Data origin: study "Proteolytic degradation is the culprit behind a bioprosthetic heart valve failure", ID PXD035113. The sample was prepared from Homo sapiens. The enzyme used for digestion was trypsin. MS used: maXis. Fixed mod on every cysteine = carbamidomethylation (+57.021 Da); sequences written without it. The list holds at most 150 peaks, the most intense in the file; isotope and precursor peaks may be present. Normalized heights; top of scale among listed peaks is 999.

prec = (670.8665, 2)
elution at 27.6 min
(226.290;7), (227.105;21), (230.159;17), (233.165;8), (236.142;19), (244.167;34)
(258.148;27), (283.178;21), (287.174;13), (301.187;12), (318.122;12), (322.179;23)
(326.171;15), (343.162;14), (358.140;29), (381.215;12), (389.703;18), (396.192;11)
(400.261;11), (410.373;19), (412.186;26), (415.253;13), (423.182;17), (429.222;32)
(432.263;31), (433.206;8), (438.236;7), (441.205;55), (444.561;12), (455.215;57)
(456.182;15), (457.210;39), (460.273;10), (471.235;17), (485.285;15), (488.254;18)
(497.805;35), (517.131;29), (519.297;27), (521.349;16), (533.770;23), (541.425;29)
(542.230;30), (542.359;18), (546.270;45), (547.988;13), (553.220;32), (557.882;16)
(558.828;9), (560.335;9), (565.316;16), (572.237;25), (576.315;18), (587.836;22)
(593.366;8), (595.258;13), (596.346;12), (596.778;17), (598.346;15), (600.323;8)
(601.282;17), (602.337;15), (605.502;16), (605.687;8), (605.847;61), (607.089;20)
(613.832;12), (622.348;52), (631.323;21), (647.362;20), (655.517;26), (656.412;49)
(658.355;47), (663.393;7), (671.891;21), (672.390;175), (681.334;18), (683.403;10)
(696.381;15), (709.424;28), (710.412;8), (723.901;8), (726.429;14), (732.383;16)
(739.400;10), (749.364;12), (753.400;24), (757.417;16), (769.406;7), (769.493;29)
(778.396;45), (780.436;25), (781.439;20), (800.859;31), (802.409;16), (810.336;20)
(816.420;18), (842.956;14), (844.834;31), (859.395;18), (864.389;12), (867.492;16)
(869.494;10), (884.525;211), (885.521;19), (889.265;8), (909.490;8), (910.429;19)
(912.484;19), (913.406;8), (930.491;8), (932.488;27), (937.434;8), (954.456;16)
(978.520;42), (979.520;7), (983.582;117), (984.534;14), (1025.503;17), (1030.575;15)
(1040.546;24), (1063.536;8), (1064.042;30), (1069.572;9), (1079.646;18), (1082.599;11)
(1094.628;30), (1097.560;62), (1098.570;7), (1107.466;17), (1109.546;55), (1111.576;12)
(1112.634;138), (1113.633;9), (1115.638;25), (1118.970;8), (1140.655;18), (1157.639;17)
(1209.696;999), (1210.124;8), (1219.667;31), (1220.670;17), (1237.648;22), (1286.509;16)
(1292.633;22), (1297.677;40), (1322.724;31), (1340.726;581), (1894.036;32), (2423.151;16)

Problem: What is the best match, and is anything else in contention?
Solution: MPEVDLNLKGPK - 99%

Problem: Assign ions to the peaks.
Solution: y2 at 244.17 | y3-H2O at 283.18 | y3 at 301.19 | int(PEV) at 326.17 | int(DLN) at 343.16 | b3 at 358.14 | b4 at 457.21 | y5 at 542.36 | b5 at 572.24 | y11-H2O²⁺ at 596.35 | y6 at 656.41 | y7 at 769.49 | y8-NH3 at 867.49 | y8 at 884.53 | y8 13C at 885.52 | y9 at 983.58 | b9 at 1040.55 | a10 at 1069.57 | y10-H2O at 1094.63 | b10 at 1097.56 | b10 13C at 1098.57 | y10 at 1112.63 | y10 13C at 1113.63 | y11 at 1209.70 | p at 1340.73

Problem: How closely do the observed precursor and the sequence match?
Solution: Calculated m/z: 670.8658; error: +1.1 ppm.

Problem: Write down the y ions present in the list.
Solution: y2, y3, y5, y6, y7, y8, y9, y10 and y11.

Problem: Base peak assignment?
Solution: Ion: y11. m/z: 1209.696. Corresponds to the last 11 residues (PEVDLNLKGPK), charge 1+.